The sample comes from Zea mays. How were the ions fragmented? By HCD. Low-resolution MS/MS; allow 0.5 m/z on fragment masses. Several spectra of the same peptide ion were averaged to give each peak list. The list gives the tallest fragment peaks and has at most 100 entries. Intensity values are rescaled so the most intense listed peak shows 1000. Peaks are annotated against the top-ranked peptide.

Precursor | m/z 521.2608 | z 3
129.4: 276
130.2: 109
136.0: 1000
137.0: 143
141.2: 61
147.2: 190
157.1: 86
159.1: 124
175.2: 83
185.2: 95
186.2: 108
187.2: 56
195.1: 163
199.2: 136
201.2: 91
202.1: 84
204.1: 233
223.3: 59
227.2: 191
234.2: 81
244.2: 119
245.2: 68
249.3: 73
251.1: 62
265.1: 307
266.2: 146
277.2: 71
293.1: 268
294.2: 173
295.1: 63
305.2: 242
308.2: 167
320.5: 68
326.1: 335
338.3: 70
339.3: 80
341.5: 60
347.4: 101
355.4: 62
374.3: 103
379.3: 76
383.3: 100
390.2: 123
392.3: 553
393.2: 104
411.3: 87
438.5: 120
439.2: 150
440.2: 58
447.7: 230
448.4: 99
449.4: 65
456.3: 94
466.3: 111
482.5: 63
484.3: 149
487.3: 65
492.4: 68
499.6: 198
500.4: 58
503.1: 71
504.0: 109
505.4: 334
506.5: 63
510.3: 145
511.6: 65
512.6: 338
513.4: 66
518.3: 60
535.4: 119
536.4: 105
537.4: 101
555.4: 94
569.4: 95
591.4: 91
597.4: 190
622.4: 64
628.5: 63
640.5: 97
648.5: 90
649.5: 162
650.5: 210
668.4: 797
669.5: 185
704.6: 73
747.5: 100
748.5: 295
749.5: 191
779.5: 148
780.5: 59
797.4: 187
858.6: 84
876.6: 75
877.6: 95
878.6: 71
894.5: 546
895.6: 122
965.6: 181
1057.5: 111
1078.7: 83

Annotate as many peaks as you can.
imm(Y) 136.0, y6 or b7 668.4, y4 392.3, y8 or b9 894.5, y5 505.4, y3 305.2, y2 204.1, b9²⁺ or y8²⁺ 447.7, y1 147.2, b6 597.4, y7 797.4, y9 965.6, b5 484.3, b2 159.1, b10 1057.5, b5-H2O 466.3, y2-H2O 186.2, y4+i 393.2, y4-H2O or b8-H2O²⁺ 374.3, b8²⁺ 383.3, a6 569.4, y10 1078.7, y5-H2O 487.3, y5+i 506.5

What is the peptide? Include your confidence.
GTMGHIAPEYLSTGK
Confidence: 99%

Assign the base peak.
m/z 136.0 is labelled imm(Y), which refers to the immonium ion of tyrosine.